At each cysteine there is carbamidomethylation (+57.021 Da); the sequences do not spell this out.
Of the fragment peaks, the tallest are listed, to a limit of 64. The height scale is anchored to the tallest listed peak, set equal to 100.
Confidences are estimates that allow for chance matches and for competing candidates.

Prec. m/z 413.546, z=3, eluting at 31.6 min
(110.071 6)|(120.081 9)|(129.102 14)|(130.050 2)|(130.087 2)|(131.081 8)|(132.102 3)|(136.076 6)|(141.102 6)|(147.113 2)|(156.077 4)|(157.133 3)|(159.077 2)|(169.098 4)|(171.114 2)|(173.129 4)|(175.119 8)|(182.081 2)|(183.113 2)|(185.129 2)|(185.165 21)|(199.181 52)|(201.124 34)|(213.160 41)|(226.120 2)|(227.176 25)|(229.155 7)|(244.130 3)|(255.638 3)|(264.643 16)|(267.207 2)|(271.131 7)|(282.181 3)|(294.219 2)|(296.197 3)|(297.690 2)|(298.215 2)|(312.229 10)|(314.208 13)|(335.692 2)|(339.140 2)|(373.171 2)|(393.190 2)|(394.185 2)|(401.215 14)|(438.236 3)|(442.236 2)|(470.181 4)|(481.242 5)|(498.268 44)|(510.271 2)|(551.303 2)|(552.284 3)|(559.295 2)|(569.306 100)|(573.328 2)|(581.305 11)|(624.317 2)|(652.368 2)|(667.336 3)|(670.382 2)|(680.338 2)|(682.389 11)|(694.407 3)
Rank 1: GSGHMVPTDKPI (75%)
Peaks accounted for:
229.155 y2
110.071 H immonium
470.181 b5
132.102 y1
335.692 y6(2+)
442.236 y8-17(2+)
339.140 b4
670.382 y6
510.271 y9-18(2+)
573.328 y5
652.368 y6-18

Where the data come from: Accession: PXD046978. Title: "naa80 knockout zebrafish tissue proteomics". Sample source (organism): Danio rerio. Recorded for this sample: material: gut; genotype: wild type. Proteins were digested with trypsin. The fragmentation method was HCD, and the measurements were made on Orbitrap Exploris 480.